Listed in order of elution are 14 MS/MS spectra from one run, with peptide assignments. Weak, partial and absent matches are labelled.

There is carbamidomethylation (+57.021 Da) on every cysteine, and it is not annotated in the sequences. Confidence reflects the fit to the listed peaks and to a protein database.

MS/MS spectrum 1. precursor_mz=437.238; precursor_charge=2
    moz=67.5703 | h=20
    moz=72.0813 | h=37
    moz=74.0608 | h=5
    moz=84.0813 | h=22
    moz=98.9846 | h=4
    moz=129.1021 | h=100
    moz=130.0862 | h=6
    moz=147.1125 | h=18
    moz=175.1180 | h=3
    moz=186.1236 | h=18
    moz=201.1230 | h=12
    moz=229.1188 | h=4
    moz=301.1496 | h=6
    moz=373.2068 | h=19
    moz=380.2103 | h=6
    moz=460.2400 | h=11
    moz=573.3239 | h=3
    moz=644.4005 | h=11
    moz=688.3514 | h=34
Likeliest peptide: GKDISPEK, 0.99
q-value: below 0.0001
Protein match: Glycosyl transferase, group 2 family protein (PP_1792, Q88LY4)
Assigned peaks: y1 +K 147.11; y3 +PE 373.21; y4 +S 460.24; y5 +I 573.32; y6 +D 688.35; b2 +GK 186.12; b3 +D 301.15; y1-H2O 129.10; y1-NH3 130.09; immonium K-NH3 84.08

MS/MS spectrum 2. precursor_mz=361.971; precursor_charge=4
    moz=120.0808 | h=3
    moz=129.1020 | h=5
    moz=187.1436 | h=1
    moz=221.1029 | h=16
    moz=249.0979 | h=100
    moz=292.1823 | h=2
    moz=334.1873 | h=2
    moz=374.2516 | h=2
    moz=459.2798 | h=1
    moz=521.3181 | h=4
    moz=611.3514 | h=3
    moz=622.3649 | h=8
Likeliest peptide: ITGQKPVVTFARK, 0.90
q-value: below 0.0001
Protein match: Large ribosomal subunit protein uL5 (rplE, Q88QM3)
Assigned peaks: y3 +ARK 374.25; y4 +F 521.32; y5 +T 622.36; y8^2+ +PVV 459.28; y1-H2O 129.10; a2 187.14; immonium F 120.08

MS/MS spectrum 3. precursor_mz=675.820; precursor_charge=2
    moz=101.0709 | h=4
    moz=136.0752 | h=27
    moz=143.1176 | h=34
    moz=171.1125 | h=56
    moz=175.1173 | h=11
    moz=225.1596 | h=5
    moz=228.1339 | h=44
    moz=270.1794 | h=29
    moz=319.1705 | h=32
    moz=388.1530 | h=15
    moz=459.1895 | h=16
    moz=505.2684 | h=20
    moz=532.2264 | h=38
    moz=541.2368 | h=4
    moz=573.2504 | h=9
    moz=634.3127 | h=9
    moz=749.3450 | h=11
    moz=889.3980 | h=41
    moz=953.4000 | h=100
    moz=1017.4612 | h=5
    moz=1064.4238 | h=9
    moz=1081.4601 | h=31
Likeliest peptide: GLVQGM[Oxidation]DESVSGR, 0.95
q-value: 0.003
Protein match: Elongation factor G 1 (fusA, Q88QN8)
Assigned peaks: y1 +R 175.12; y3 +SG 319.17; y5 +SV 505.27; y6 +E 634.31; y7 +D 749.35; y9 +GM[Oxidation] 953.40; y10 +Q 1081.46; y10^2+ 541.24; b2 +GL 171.11; b3 +V 270.18; y9-CH4SO 889.40; y10-CH4SO 1017.46; y10-NH3 1064.42; y10-H2O^2+ 532.23; a2 143.12; internal-VQ 228.13; immonium Q 101.07

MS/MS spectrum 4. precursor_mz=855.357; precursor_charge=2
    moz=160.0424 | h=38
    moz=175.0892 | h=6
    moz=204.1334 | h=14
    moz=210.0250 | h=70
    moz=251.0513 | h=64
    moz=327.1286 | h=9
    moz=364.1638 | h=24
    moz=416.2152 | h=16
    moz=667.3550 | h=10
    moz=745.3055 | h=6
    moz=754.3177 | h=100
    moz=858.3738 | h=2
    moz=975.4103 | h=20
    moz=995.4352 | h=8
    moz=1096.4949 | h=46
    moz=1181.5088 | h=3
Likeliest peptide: MAPNDGEHTYMVCGK, 0.90
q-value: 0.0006
Protein match: Carboxynorspermidine/carboxyspermidine decarboxylase (nspC, Q88IS0)
Assigned peaks: y2 +GK 204.13; y3 +C 364.16; y7 858.37; y8 +H 995.44; y10 +GE 1181.51; y13^2+ +PND 754.32; y13-H2O^2+ 745.31; a2 175.09; internal-PND 327.13

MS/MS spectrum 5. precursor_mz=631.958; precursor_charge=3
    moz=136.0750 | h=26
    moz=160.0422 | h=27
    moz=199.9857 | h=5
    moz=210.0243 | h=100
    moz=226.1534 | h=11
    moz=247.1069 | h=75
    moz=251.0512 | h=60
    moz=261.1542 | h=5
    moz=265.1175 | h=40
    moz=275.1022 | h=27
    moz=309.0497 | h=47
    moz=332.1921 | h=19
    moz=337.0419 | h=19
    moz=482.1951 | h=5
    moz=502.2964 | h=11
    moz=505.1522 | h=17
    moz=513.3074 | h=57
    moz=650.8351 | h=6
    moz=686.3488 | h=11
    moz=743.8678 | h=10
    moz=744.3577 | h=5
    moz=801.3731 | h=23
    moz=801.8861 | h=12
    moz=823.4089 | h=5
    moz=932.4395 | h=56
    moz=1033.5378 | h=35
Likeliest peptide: EYDDACDPKQAVAVANK, 0.99
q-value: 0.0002
Protein match: Branched-chain amino acids ABC transporter-periplasmic leucine binding subunit (livK, Q88NR4)
Assigned peaks: y2 +NK 261.15; y3 +A 332.19; y5 +AV 502.30; y10^2+ 513.31; y12^2+ +CD 650.84; y13^2+ +A 686.35; y14^2+ +D 743.87; y15^2+ +D 801.37; b2-H2O 275.10; b4-H2O 505.15; a2 265.12; immonium Y 136.08

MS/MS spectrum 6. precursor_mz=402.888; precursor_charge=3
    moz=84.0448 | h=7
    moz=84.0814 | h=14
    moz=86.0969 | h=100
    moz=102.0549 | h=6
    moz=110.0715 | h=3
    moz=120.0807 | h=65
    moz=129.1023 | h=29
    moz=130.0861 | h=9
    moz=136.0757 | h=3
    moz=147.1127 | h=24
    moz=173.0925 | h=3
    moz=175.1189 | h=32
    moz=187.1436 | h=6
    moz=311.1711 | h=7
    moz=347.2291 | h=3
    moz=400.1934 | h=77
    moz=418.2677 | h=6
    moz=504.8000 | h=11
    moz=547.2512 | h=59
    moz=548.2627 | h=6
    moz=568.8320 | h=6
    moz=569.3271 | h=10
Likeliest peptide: RQDFIEATVK, 0.90
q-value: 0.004
Protein match: Transcriptional regulator, TetR family (PP_2806, Q88J43)
Assigned peaks: y1 +K 147.11; y3 +TV 347.23; y4 +A 418.27; b3 +RQD 400.19; y1-H2O 129.10; y1-NH3 130.09; internal-AT 173.09; immonium E-H2O 84.04; immonium K-NH3 84.08; immonium L/I 86.10; immonium E 102.05; immonium F 120.08

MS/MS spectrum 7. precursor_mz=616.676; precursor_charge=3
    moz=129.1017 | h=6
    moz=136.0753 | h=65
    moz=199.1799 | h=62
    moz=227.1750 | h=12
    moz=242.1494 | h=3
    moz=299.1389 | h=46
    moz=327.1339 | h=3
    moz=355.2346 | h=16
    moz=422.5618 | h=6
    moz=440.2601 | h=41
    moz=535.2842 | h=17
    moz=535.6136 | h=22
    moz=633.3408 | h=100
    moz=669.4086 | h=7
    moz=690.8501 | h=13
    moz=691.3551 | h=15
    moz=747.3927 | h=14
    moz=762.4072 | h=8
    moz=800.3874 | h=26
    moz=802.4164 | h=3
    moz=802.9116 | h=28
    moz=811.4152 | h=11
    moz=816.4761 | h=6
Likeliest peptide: LIQIDPSQHFTKPPAR, 0.45; or LIQLDPSQHFTKPPAR, 0.45
Leucine and isoleucine cannot be told apart here.
Assigned peaks (first sequence): y4 440.26; y6 +TK 669.41; y7 +F 816.48; y11^2+ 633.34; y12^2+ +D 690.85; y13^2+ +I 747.39; y14^2+ +Q 811.42; b2 +LI 227.18; b3 +Q 355.23; y14-H2O^2+ 802.42; y14-NH3^2+ 802.91; a2 199.18; internal-IQ 242.15; y12^2+ M+1 691.36

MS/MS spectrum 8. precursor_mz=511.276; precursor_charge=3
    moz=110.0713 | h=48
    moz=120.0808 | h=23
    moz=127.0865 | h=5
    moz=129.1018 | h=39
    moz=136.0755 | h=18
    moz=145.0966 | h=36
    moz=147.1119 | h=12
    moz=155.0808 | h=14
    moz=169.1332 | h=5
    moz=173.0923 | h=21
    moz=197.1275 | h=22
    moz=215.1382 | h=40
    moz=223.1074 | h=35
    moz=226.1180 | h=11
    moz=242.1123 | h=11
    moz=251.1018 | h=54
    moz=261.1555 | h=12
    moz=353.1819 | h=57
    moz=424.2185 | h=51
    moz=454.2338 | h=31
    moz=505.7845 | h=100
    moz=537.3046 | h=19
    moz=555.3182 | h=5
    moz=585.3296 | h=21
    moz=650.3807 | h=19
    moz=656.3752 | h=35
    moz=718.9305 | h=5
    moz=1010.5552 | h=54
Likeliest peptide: ATSYVPGSIASITHK, 0.90
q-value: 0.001
Protein match: Sulfate adenylyltransferase subunit 1 (cysNC, Q88NA8)
Assigned peaks: y1 +K 147.11; y5 585.33; y6 +A 656.38; y10 1010.56; y10^2+ 505.78; y11^2+ +V 555.32; b2 +AT 173.09; y1-H2O 129.10; b2-H2O 155.08; b3-H2O 242.11; a2 145.10; internal-VP-CO 169.13; internal-VP 197.13; internal-IT 215.14; internal-SY-CO 223.11; internal-SY 251.10; immonium H 110.07; immonium Y 136.08

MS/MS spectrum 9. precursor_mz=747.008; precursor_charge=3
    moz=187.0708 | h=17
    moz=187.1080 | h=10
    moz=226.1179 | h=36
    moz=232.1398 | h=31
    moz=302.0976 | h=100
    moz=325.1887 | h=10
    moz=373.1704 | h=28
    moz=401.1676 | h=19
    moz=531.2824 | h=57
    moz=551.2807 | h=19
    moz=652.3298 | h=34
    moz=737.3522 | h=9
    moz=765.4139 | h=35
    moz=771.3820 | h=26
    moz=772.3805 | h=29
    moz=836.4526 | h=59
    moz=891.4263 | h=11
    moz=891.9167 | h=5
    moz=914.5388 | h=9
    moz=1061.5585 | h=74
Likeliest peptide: ADDVYDDVNGNPQALTGEAFK, 0.90
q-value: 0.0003
Protein match: Carbohydrate-selective porin (oprB-I, Q88P34)
Assigned peaks: y5 551.28; y6 +T 652.33; y7 +L 765.41; y8 +A 836.45; y10 +PQ 1061.56; y10^2+ 531.28; b2 +AD 187.07; b3 +D 302.10; b4 +V 401.17; y15-NH3^2+ 772.38; a4 373.17; internal-PQ 226.12

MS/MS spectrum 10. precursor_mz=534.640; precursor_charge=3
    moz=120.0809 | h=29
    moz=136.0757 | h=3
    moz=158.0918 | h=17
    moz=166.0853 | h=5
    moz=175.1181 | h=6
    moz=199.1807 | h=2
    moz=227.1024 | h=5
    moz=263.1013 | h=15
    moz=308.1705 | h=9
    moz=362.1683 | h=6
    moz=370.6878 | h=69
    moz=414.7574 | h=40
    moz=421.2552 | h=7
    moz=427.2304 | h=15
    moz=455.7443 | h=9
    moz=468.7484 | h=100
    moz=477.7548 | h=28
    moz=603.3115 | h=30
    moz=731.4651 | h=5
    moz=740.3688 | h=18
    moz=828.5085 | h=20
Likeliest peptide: FDVIIADPPAFIKR, 0.90
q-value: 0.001
Protein match: Ribosomal RNA large subunit methyltransferase I (rlmI, Q88CQ3)
Assigned peaks: y1 +R 175.12; y7 828.51; y7^2+ 414.76; b2 +FD 263.10; b3 +V 362.17; y1-NH3 158.09; immonium F 120.08

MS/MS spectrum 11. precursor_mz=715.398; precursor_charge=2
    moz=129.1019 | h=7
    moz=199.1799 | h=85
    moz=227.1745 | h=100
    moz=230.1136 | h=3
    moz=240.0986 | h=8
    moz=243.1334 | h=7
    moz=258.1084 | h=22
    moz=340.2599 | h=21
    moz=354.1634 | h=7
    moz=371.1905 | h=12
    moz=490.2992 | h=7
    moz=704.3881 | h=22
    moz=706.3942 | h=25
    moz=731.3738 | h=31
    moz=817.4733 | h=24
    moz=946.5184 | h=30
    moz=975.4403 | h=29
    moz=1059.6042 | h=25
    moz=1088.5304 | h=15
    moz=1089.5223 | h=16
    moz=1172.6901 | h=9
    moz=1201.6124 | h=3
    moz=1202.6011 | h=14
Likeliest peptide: QEILEIVDLTTR, 0.99
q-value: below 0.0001
Protein match: Lon protease (lon-II, Q88KI8)
Assigned peaks: y4 490.30; y6 +VD 704.39; y7 +I 817.47; y8 +E 946.52; y9 +L 1059.60; y10 +I 1172.69; b2 +QE 258.11; b3 +I 371.19; b2-H2O 240.10; b3-NH3 354.16; a2 230.11; prec-H2O^2+ 706.39

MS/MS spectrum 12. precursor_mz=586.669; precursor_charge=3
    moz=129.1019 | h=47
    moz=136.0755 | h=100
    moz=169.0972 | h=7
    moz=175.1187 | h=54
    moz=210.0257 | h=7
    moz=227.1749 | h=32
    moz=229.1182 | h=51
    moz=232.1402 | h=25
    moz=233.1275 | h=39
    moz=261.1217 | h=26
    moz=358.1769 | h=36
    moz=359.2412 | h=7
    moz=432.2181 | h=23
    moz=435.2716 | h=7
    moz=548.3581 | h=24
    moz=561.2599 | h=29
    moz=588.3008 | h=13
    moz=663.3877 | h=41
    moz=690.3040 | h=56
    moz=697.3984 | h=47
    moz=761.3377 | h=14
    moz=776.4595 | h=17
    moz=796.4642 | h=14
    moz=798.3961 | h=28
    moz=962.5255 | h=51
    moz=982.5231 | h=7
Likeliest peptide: ALRPSTAVGELDLFLR, 0.90
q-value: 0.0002
Protein match: protein-tyrosine-phosphatase (etp, Q88LM6)
Assigned peaks: y1 +R 175.12; y3 +FL 435.27; y4 +L 548.36; y5 +D 663.39; y6 +L 776.46; y8 +GE 962.53; b7 697.40; b8 +V 796.46; b10 +GE 982.52

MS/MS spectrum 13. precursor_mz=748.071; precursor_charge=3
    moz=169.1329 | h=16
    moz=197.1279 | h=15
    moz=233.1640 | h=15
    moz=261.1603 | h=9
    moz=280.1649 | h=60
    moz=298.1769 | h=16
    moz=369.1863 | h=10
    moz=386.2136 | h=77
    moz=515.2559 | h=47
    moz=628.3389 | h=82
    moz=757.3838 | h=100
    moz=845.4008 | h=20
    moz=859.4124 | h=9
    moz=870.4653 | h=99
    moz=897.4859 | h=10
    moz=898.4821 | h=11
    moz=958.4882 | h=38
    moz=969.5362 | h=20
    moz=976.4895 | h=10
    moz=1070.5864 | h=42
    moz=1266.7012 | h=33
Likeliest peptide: IFTEEGVSIPVTVIEIEPNR, 0.90
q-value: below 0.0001
Protein match: Large ribosomal subunit protein uL3 (rplC, Q88QN5)
Assigned peaks: y3 +PNR 386.21; y4 +E 515.26; y5 +I 628.34; y6 +E 757.38; y7 +I 870.47; y8 +V 969.54; y9 +T 1070.59; y11 +PV 1266.70; b2 +IF 261.16; b9 976.49; y3-NH3 369.19; b8-H2O 845.40; b9-H2O 958.49; a2 233.16; internal-PV-CO 169.13; internal-PV 197.13; internal-SIP-H2O 280.16; internal-SIP 298.18

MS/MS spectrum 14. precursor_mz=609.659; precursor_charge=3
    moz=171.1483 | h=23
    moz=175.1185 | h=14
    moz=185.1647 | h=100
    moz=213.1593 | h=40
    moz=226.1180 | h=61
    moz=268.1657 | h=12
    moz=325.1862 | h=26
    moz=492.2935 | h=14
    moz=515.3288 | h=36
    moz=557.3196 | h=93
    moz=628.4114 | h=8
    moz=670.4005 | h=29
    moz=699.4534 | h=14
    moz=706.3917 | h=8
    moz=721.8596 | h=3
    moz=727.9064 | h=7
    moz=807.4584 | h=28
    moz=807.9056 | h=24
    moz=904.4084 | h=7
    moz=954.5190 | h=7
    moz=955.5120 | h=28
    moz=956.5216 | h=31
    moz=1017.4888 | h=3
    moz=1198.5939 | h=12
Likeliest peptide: LVATLMDEFHIPWVR, 0.98
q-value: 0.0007
Protein match: 7,8-dihydroneopterin aldolase (folB, Q88QU4)
Assigned peaks: y1 +R 175.12; y4 +PWV 557.32; y5 +I 670.40; y6 +H 807.46; y7 +F 954.52; y9 +DE 1198.59; y11^2+ +LM 721.86; y13^2+ +AT 807.91; b2 +LV 213.16; a2 185.16
Probable co-eluting peptide: VAQQGAYDAIIALGAVIR, charge 3, m/z 610.35; its peaks: y5 515.33; y6 628.41; b9 904.41; b10 1017.49

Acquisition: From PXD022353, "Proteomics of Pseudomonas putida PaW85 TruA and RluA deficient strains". The sample material stems from Pseudomonas putida KT2440. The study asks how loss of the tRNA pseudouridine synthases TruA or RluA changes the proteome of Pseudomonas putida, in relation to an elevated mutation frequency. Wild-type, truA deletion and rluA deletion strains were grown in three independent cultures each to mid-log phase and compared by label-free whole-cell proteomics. Conditions of this sample: strain: PaW85 (KT2440 isogenic); material: whole cells; genotype: rluA deletion; medium: M9 glucose + casamino acids; time: mid-log phase. enzyme=trypsin. The spectra were recorded on LTQ Orbitrap XL.